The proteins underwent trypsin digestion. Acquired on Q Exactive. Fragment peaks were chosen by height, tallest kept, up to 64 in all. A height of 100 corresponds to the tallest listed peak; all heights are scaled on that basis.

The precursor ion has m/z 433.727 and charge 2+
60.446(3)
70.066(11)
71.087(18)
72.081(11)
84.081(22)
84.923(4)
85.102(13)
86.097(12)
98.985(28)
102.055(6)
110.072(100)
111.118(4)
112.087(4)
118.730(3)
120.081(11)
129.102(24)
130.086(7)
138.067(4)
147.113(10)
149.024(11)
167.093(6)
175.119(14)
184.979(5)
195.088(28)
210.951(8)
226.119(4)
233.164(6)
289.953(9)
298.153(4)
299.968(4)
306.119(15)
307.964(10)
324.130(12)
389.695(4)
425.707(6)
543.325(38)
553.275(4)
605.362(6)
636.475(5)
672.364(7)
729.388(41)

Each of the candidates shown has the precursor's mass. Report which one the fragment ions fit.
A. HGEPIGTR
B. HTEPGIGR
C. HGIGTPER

Answer: A

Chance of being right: 0.98
Fragment ions: 70.066 [immonium P]; 86.097 [immonium L/I]; 102.055 [immonium E]; 110.072 [immonium H]; 112.087 [immonium R-NH3]; 167.093 [a2+]; 175.119 [y1+]; 195.088 [b2+]; 306.119 [b3-H2O+]; 324.130 [b3+]; 543.325 [y5+]; 672.364 [y6+]; 729.388 [y7+]